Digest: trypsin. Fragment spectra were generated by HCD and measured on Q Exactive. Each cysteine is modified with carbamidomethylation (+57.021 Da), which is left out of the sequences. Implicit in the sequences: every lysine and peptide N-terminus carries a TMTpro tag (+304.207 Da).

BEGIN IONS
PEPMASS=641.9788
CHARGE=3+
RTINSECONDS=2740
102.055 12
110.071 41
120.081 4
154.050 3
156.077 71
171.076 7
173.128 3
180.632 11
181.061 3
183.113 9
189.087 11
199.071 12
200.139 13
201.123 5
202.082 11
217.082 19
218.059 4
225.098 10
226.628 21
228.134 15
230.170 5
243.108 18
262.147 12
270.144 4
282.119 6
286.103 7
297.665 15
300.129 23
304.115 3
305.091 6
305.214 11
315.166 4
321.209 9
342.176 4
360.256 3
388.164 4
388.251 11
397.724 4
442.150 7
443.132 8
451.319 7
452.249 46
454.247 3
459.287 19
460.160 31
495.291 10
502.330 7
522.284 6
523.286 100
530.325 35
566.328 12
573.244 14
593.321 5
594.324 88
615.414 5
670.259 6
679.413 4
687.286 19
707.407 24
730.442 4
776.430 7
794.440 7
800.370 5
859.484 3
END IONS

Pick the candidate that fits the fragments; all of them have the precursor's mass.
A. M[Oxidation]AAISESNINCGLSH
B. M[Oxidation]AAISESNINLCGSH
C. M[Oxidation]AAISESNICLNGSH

B fits best.

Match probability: 99%
Fragment annotation:
102.055	Imm-E
110.071	Imm-H
156.077	y1+
173.128	internal-IS-CO
183.113	internal-IS-H2O
189.087	internal-SE-CO
199.071	internal-SE-H2O
200.139	internal-NI-CO
201.123	internal-IS
202.082	internal-SN
217.082	internal-SE
218.059	internal-CG
225.098	y2-H2O+
228.134	internal-NI
243.108	y2+
282.119	y3-H2O+
286.103	internal-SES-H2O
300.129	y3+
304.115	internal-SES
305.091	internal-CGS
305.214	cleaved tag
315.166	internal-SNI
342.176	internal-NIN
388.164	internal-NLC
442.150	y4-H2O+
452.249	b1+
459.287	b2-CH4SO+
460.160	y4+
495.291	a2+
523.286	b2+
530.325	b3-CH4SO+
566.328	a3+
573.244	y5+
594.324	b3+
670.259	y6-NH3+
679.413	a4+
687.286	y6+
707.407	b4+
730.442	b5-CH4SO+
776.430	b5-H2O+
794.440	b5+
800.370	y7+
859.484	b6-CH4SO+